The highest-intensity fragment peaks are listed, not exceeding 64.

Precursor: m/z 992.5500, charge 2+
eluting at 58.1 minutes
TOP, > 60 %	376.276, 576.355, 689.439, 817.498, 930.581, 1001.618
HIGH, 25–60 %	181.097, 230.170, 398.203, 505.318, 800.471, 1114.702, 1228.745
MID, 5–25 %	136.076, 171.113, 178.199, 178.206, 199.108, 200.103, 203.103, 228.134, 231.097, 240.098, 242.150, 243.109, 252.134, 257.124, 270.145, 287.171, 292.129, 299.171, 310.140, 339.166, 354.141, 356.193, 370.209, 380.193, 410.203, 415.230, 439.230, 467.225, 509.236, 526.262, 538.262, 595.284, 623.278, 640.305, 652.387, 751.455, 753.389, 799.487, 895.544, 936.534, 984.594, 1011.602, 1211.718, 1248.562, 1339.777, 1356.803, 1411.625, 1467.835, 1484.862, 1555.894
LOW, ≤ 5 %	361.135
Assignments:
376.276: y1 +K[TMT6plex]
505.318: y2 +E
576.355: y3 +A
689.439: y4 +L
817.498: y5 +Q
930.581: y6 +L
1001.618: y7 +A
1114.702: y8 +L
1228.745: y9 +N
1356.803: y10 +Q
1484.862: y11 +Q
1555.894: y12 +A
231.097: b2 +TE
799.487: y5-H2O
800.471: y5-NH3
984.594: y7-NH3
1211.718: y9-NH3
1339.777: y10-NH3
1467.835: y11-NH3
310.140: b3-H2O
203.103: a2
171.113: int PT-CO
181.097: int PT-H2O
199.108: int PT
200.103: int AQ
228.134: int NL
242.150: int LQ
243.109: int QN
252.134: int PTA-H2O
257.124: int QQ
270.145: int PTA
299.171: int NLA
356.193: int QNL
398.203: int PTAQ
526.262: int PTAQQ
640.305: int PTAQQN
230.170: intact tag
Best match: TEPTAQQNLALQLAEK[TMT6plex]
Posterior probability: 99%
Elemental formula: C83[13C]4H147N22[15N]O29 | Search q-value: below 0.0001 | Species: Mus musculus | Neutral mass: 1983.085 Da | Residues whose order the peaks leave open: T1-E2, P3-T4

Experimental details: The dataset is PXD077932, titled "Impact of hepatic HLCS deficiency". The sample under study is from Mus musculus. The sample: run type: fraction series; material: liver; genotype: Hlcs floxed; time: 24 h fasted; tmt mix: eGFP-injected control and iCre-injected Hlcs liver knockout; fraction: 17. The peptides come from proteins digested with trypsin. Acquired on Orbitrap Fusion Lumos with HCD.